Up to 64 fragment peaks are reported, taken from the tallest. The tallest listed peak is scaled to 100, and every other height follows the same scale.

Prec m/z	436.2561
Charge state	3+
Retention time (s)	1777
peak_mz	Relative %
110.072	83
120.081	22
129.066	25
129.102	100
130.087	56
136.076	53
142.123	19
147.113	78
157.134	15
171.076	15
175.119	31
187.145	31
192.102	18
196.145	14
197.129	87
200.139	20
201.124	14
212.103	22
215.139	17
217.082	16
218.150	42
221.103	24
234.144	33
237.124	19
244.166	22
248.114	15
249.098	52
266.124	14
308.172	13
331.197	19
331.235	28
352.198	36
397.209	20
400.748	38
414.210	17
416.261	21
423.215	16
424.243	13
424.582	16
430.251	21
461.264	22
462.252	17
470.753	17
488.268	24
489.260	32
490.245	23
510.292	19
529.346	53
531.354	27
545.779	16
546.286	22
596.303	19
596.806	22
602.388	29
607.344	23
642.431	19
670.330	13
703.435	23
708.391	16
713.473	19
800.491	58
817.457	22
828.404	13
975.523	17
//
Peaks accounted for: 110.072 = imm. H | 129.102 = y1-H2O | 130.087 = y1-NH3 | 147.113 = y1 | 200.139 = y2-H2O | 201.124 = y2-NH3 | 218.150 = y2 | 331.235 = y3 | 352.198 = b3-H2O | 400.748 = y8 2+ | 423.215 = b8-H2O 2+ | 430.251 = parent-H2O 3+ | 489.260 = b4-H2O | 490.245 = b4-NH3 | 531.354 = y5 | 602.388 = y6 | 703.435 = y7 | 800.491 = y8
Proposed peptide: QIQHPTASLIAK (secure)
Modifications: none
Precursor error: +4.6 ppm
Matched intensity: 41%
Cleavages seen: 7 of 11

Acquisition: organism=Homo sapiens. Which fragmentation method? HCD.